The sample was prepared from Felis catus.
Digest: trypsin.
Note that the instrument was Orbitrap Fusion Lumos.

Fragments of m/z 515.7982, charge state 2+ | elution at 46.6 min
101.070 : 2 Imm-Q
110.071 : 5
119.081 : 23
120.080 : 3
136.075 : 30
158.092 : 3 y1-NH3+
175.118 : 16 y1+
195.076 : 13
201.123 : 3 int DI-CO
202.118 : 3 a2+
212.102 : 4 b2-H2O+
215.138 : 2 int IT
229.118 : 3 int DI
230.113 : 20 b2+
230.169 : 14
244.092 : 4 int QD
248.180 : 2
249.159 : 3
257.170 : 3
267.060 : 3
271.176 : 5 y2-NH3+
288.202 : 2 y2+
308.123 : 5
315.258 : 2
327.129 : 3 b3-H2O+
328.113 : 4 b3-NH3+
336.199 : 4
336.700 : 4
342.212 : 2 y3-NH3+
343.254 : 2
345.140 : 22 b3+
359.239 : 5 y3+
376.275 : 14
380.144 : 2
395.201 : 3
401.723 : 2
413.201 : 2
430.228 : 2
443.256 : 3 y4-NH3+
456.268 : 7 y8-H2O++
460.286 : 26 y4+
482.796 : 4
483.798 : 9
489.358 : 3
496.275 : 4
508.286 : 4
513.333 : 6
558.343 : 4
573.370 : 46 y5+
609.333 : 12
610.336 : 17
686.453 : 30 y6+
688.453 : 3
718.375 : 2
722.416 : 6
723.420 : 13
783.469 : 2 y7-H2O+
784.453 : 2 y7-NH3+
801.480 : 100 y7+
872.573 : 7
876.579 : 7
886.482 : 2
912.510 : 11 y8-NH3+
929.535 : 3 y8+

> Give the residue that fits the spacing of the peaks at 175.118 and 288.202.
The difference is 113.084, which corresponds to leucine or isoleucine (L/I), residue mass 113.084.

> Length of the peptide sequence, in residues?
Peptide length = 9 residues.

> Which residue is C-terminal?
R, arginine.

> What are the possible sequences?
TQDIITAIR - 99%